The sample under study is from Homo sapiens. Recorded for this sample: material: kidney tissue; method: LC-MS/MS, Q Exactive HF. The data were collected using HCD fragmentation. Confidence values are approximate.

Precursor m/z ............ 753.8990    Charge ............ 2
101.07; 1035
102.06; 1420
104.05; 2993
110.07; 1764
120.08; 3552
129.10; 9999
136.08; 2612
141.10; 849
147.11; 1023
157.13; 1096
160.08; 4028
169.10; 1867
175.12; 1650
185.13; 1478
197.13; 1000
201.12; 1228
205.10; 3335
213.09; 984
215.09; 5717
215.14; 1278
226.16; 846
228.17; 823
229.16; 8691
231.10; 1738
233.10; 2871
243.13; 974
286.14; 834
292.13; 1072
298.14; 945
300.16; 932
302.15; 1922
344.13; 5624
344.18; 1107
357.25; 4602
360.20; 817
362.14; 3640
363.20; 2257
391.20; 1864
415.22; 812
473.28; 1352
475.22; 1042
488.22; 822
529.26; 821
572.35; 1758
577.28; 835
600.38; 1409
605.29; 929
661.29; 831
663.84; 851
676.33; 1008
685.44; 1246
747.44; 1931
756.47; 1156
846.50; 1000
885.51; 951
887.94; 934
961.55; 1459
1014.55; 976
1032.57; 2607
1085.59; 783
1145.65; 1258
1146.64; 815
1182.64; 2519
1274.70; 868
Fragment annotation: 102.06 imm(E), 104.05 imm(M), 120.08 imm(F), 157.13 LA-CO internal, 185.13 LA internal, 205.10 a2, 213.09 TE-H2O internal, 215.09 b2-H2O, 215.14 EL-CO internal, 226.16 KP internal, 228.17 VK internal, 229.16 y2, 231.10 TE internal, 233.10 b2, 243.13 EL internal, 286.14 ADV internal, 292.13 FSG internal, 300.16 LAD internal, 344.13 b3-H2O, 344.18 TEL internal, 357.25 y3, 362.14 b3, 391.20 VFSG internal, 415.22 TELA internal, 475.22 b4, 600.38 y6, 661.29 b6, 747.44 y7, 846.50 y8, 961.55 y9, 1014.55 y10-H2O, 1032.57 y10, 1145.65 y11, 1274.70 y12
Leading candidate: MTELADVFSGVKPL
Posterior probability: 0.99
Modified residues: none
Molecular formula: C68H111N15O21S
Calculated monoisotopic mass: 1505.7800 Da
Precursor mass error: +2.3 ppm
Cleavages seen: 9 of 13
Species: Homo sapiens
Measured neutral mass: 1505.783 Da
Order not shown by the fragments: M1-T2, S9-V11, P13-L14